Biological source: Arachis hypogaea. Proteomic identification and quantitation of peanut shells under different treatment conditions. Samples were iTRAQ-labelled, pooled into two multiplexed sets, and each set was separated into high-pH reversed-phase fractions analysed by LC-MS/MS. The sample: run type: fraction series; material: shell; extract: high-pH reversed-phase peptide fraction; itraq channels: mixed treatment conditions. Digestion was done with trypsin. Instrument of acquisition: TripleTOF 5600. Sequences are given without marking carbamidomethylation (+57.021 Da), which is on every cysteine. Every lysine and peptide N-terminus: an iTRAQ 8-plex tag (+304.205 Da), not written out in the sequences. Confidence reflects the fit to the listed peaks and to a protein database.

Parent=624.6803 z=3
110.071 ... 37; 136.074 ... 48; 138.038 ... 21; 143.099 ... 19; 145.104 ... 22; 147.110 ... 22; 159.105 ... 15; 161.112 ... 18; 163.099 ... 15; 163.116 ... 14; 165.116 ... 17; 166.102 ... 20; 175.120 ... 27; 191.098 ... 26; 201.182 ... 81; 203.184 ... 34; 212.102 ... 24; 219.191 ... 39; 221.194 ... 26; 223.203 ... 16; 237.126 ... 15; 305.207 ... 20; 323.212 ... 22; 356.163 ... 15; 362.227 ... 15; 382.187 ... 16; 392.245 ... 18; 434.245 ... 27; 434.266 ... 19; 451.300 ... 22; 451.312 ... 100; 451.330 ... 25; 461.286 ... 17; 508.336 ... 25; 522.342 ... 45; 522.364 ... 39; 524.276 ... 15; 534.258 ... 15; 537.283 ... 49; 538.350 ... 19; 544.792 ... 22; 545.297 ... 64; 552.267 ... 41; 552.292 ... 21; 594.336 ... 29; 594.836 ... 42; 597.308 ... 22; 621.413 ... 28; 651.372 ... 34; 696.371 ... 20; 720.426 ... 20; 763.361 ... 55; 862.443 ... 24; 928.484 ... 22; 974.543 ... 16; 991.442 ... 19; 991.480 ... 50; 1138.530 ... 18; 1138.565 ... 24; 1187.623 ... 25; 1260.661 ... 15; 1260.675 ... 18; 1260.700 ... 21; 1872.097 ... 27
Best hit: SCPNVEFIVAK [0.99]
PTMs: only the fixed ones
Chemical formula: C70[13C]14H138N20[15N]2O23S
Calculated mass: 1871.0436 Da
Precursor mass error: -13.1 ppm
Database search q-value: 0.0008
Source protein: Peroxidase (Ahy_Scaffold1g107154, A0A444WUN0)
Species: Arachis hypogaea
Fragment annotation:
451.31 → y1
522.36 → y2
621.41 → y3
392.25 → b1
552.27 → b2
763.36 → b4
862.44 → b5
991.48 → b6
1138.57 → b7
534.26 → b2-H2O
524.28 → a2